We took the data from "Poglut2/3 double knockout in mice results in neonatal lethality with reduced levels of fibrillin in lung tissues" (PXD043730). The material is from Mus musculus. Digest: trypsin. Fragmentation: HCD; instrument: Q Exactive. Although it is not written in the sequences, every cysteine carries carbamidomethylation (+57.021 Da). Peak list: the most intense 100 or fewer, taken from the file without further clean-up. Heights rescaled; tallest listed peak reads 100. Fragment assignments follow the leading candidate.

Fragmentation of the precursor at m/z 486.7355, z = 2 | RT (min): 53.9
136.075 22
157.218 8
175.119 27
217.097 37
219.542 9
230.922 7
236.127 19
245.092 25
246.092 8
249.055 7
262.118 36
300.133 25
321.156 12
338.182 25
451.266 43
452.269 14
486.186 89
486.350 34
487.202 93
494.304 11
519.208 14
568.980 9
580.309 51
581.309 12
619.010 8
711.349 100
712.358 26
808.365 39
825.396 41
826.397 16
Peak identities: y1 175.119; y2 338.182; y3 451.266; y4 580.309; y5 711.349; y6 825.396; b2 262.118; y2-NH3 321.156; y6-NH3 808.365; b2-NH3 245.092; internal-NM 246.092; Y immonium 136.075; y3 iso1 452.269; y4 iso1 581.309; y5 iso1 712.358; y6 iso1 826.397
Top hit: FNMELYR
P(correct): 99%
Mods: none | Molecular formula: C44H65N11O12S | Calculated monoisotopic mass: 971.4535 Da | Mass error: +3.0 ppm | Protein: Netrin-3 (Ntn3, Q9R1A3)